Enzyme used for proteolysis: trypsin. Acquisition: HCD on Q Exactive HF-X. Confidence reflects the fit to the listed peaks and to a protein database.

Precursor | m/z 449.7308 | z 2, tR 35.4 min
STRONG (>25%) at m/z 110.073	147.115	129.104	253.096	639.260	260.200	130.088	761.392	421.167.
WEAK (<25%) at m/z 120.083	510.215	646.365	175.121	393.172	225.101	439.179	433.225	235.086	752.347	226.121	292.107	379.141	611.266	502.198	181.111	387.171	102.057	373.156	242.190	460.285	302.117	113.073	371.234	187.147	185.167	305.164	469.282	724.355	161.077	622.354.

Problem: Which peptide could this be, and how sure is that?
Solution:
  HDWAELK (99%)

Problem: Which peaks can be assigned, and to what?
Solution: 147.115 (y1), 260.200 (y2), 460.285 (y4), 646.365 (y5), 761.392 (y6), 253.096 (b2), 439.179 (b3), 510.215 (b4), 639.260 (b5), 752.347 (b6), 129.104 (y1-H2O), 130.088 (y1-NH3), 242.190 (y2-H2O), 371.234 (y3-H2O), 235.086 (b2-H2O), 421.167 (b3-H2O), 225.101 (a2), 611.266 (a5), 724.355 (a6), 302.117 (int DW), 373.156 (int DWA), 387.171 (int WAE), 502.198 (int DWAE), 102.057 (imm. E), 110.073 (imm. H)

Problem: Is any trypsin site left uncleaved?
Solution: No missed cleavages.

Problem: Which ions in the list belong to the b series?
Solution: b2, b3, b4, b5 and b6.

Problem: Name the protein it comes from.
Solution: Ribonucleoside-diphosphate reductase (nrdE, A0AB35FZK5, Leuconostoc gelidum), residues 558 to 564 (other genes whose proteins hold it: 1).